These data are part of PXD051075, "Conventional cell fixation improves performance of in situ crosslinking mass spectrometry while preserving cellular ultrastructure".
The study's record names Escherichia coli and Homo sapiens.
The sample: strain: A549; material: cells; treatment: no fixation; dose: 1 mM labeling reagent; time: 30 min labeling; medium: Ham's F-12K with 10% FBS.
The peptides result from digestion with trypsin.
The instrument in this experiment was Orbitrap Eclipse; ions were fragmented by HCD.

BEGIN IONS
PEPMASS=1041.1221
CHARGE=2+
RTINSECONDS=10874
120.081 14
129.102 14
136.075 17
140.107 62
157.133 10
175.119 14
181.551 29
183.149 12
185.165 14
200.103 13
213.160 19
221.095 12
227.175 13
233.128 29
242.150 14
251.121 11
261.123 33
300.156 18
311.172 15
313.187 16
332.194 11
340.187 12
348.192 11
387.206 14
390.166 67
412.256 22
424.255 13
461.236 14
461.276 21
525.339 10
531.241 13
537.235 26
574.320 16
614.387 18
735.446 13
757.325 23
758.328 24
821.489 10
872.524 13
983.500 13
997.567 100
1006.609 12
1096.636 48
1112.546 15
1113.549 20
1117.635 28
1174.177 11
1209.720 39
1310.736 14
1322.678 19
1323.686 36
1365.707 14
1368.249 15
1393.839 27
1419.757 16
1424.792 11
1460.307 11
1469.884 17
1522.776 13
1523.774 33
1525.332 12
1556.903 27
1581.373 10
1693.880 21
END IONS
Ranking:
* LVAQLYK[Propionyl]IVPNVLLEQGK (good)
Chemical formula: C98H165N23O26; Calculated monoisotopic mass: 2080.2296 Da; Precursor error: +0.0 ppm; Share of listed intensity explained: 35%; Bonds covered: 10 of 17; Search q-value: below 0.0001; Species: Homo sapiens; Measured neutral mass: 2080.230 Da; Residues whose order the peaks leave open: L1-V2, A3-Q4, P10-L13, Q16-K18
What each peak is: 129.102 y1-H2O+, 136.075 imm(Y), 185.165 a2+, 213.160 b2+, 311.172 int(VPN), 313.187 int(AQL), 332.194 y3+, 412.256 b4+, 424.255 int(IVPN), 461.236 y4+, 461.276 int(LYK[Propionyl]), 525.339 b5+, 574.320 y5+, 872.524 b7+, 997.567 y9+, 1096.636 y10+, 1209.720 y11+, 1393.839 y12+, 1556.903 y13+